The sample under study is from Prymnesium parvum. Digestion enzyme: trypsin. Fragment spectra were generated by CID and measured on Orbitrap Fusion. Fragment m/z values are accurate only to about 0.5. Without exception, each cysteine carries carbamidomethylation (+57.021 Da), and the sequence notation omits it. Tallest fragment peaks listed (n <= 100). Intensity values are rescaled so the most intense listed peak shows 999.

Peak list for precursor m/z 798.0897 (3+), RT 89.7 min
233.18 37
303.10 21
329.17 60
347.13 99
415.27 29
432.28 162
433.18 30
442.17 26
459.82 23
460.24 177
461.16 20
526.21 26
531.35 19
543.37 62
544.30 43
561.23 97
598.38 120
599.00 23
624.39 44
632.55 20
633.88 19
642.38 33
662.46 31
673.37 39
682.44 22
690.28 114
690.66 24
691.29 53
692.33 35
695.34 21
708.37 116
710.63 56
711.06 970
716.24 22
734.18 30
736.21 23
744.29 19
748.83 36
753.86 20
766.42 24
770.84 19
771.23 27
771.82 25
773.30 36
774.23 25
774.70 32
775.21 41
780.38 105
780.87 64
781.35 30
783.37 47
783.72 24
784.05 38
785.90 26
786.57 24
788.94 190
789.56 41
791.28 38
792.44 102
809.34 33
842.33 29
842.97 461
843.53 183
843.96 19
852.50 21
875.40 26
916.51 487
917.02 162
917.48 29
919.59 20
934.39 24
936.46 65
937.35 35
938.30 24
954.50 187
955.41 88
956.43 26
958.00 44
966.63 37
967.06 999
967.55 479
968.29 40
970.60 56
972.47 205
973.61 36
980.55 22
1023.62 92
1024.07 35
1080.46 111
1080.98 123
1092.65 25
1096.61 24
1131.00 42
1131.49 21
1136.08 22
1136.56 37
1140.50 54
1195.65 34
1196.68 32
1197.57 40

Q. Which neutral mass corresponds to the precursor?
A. It comes to 2391.247 Da, via (m/z − 1.00728) × 3.

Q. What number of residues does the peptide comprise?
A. Peptide length = 22 residues.

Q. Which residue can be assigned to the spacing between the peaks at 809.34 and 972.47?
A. The residue matching the gap of 163.13 is tyrosine (Y), residue mass 163.06.

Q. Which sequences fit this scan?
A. MTNITFTYPGAPKPQLTGVTVR
Certainty: 98%

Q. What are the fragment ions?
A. 233.18 b(2) | 329.17 b(3)-H2O | 347.13 b(3) | 432.28 a(4) | 460.24 b(4) | 461.16 b(4) 13C | 531.35 y(5) | 561.23 b(5) | 598.38 y(11)^2 | 662.46 y(13)^2 | 690.28 b(6)-H2O | 708.37 b(6) | 711.06 y(14)^2 | 809.34 b(7) | 842.97 y(16)^2 | 916.51 y(17)^2 | 954.50 b(8)-H2O | 967.06 y(18)^2 | 970.60 y(9) | 972.47 b(8) | 973.61 b(8) 13C | 1023.62 y(19)^2 | 1080.98 y(20)^2 | 1195.65 y(11) | 1197.57 b(11)

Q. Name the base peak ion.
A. What appears at m/z 967.06 is y(18)^2, namely the last 18 residues (TFTYPGAPKPQLTGVTVR), charge 2+.

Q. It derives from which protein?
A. ABC transporter domain-containing protein (AB1Y20_005877, A0AB34J0P1), residues 663 to 684.